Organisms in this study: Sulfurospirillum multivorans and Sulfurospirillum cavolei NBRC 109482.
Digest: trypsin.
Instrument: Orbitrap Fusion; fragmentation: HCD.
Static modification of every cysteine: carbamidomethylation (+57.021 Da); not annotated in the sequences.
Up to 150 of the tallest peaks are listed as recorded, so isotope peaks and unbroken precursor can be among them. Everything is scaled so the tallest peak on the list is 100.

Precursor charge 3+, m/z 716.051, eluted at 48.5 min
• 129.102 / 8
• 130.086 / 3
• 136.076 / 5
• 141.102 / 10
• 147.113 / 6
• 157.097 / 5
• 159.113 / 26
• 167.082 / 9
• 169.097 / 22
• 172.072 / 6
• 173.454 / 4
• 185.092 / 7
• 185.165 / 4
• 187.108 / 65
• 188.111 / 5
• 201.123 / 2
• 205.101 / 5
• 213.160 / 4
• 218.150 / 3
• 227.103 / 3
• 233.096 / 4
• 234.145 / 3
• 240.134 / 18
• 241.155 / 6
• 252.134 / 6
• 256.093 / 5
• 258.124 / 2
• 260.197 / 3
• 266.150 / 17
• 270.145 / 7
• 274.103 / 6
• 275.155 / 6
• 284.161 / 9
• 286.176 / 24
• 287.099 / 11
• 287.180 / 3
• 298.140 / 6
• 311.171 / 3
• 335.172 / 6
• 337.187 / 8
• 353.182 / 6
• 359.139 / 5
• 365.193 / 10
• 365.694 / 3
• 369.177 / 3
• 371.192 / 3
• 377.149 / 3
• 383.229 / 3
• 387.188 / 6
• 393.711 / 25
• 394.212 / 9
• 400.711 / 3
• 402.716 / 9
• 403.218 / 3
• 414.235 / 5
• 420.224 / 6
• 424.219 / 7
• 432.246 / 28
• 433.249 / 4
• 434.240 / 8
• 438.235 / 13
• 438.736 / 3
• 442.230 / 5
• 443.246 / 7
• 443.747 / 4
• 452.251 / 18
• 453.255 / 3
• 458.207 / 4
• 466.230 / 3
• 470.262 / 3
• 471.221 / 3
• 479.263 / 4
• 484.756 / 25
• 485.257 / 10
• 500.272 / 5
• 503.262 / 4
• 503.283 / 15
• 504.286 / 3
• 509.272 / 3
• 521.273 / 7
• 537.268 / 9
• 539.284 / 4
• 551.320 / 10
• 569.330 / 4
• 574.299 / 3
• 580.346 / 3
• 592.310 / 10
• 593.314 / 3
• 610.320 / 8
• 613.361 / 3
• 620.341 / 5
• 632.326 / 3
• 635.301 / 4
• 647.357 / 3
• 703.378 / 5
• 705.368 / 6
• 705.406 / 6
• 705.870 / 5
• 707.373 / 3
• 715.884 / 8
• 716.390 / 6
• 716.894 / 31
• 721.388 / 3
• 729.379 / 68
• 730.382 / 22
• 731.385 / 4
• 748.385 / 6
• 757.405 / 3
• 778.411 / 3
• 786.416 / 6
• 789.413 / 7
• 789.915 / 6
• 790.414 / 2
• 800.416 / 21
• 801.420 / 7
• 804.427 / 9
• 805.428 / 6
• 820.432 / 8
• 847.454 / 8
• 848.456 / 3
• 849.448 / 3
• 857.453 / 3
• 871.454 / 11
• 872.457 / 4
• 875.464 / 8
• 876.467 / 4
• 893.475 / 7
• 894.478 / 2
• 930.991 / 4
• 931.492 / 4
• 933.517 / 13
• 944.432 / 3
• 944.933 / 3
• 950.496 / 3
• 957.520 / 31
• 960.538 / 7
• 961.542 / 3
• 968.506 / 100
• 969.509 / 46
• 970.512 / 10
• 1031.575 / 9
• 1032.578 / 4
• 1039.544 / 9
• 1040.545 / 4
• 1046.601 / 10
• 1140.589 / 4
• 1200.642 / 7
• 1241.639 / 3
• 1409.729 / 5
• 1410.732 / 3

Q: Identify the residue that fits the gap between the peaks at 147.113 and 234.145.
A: Here the gap is 87.032, a match for serine (S) with its residue mass of 87.032.

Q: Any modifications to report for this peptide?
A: None.

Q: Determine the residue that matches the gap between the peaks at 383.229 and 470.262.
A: Taking the difference yields 87.033, in agreement with serine (S), residue mass 87.032.

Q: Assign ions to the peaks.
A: 147.113 y1 +K, 234.145 y2 +S, 432.246 y4 +PT, 503.283 y5 +A, 632.326 y6 +E, 729.379 y7 +P, 365.193 y7++, 800.416 y8 +A, 400.711 y8++, 871.454 y9 +A, 968.506 y10 +P, 484.756 y10++, 1039.544 y11 +A, 1140.589 y12 +T, 1241.639 y13 +T, 1409.729 y15 +PA, 705.368 y15++, 789.413 y17++ +PA, 930.991 y20++ +PSV, 187.108 b2 +SV, 286.176 b3 +V, 383.229 b4 +P, 470.262 b5 +S, 569.330 b6 +V, 129.102 y1-H2O, 130.086 y1-NH3, 414.235 y4-H2O, 950.496 y10-H2O, 169.097 b2-H2O, 452.251 b5-H2O, 551.320 b6-H2O, 159.113 a2, 157.097 int(PS-CO), 167.082 int(PS-H2O), 185.092 int(PS), 227.103 int(PE), 240.134 int(APA), 252.134 int(PAT-H2O), 266.150 int(PAP), 270.145 int(PAT), 284.161 int(VPS), 298.140 int(APE), 311.171 int(APAA), 337.187 int(PAPA), 369.177 int(AAPE), 371.192 int(PATT), 438.235 int(PAPAT), 442.230 int(PATTA), 466.230 int(PAAPE), 537.268 int(PAAPEA), 539.284 int(PAPATT), 188.111 b2 isotope, 287.180 b3 isotope, 365.694 y7++ isotope, 433.249 y4 isotope, 453.255 b5-H2O isotope, 485.257 y10++ isotope, 504.286 y5 isotope, 705.870 y15++ isotope, 730.382 y7 isotope, 731.385 y7 2nd isotope, 789.915 y17++ isotope, 790.414 y17++ 2nd isotope, 801.420 y8 isotope, 872.457 y9 isotope, 931.492 y20++ isotope, 969.509 y10 isotope, 970.512 y10 2nd isotope, 1040.545 y11 isotope, 1410.732 y15 isotope

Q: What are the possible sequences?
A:
- SVVPSVPAPATTAPAAPEAPTSK [99%]
Likely co-fragmented peptide: TMGSVPNVGLMAQK (2+, m/z 716.87): 233.096 b2, 377.149 b4, 647.357 y6, 957.520 y9, 1200.642 y12